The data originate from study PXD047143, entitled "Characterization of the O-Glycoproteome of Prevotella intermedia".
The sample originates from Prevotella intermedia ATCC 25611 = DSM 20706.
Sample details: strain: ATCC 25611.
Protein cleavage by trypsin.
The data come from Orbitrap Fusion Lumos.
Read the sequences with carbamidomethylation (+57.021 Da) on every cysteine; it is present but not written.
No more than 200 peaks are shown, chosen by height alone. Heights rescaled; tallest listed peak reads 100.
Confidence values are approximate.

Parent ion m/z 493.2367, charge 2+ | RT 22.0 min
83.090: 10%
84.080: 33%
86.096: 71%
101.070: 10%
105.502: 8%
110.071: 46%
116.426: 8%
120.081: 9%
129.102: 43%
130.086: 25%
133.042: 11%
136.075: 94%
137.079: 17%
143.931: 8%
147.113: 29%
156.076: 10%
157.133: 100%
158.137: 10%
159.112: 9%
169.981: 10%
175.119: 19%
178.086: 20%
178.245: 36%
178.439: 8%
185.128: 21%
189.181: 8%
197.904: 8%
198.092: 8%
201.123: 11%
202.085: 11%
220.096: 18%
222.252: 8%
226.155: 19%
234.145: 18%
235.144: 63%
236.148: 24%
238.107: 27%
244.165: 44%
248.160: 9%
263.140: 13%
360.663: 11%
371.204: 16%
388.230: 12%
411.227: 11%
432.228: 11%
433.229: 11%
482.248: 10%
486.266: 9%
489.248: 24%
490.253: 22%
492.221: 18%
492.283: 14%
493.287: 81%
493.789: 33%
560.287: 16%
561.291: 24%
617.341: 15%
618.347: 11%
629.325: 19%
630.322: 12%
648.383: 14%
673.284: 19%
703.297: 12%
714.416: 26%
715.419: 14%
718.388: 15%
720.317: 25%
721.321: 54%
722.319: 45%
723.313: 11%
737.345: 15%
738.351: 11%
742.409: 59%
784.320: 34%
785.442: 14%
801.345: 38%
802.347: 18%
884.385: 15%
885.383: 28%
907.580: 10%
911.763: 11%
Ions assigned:
m/z 147.113: y1 +K
m/z 248.160: y2 +T
m/z 411.227: y3 +Y
m/z 673.284: y5 +DM[Oxidation]
m/z 801.345: y6 +Q
m/z 185.128: b2 +AL
m/z 129.102: y1-18
m/z 130.086: y1-17
m/z 737.345: y6-64
m/z 784.320: y6-17
m/z 157.133: a2
m/z 84.080: immonium K-17
m/z 86.096: immonium L/I
m/z 101.070: immonium Q
m/z 136.075: immonium Y
m/z 137.079: immonium Y iso1
m/z 158.137: a2 iso1
m/z 738.351: y6-64 iso1
m/z 802.347: y6 iso1
Leading candidate: ALQDM[Oxidation]YTK
Certainty: very strong
Other possibilities: none
Modified residues: oxidation on M5
Theoretical neutral mass: 984.4586 Da
Intensity explained: 33%
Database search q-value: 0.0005
Neutral mass: 984.459 Da
Apparently also in the isolation window: VYCAGPGMK, charge 2, m/z 491.73; its peaks: b2 263.140, y4 432.228, y5 489.248, y6 560.287, y7 720.317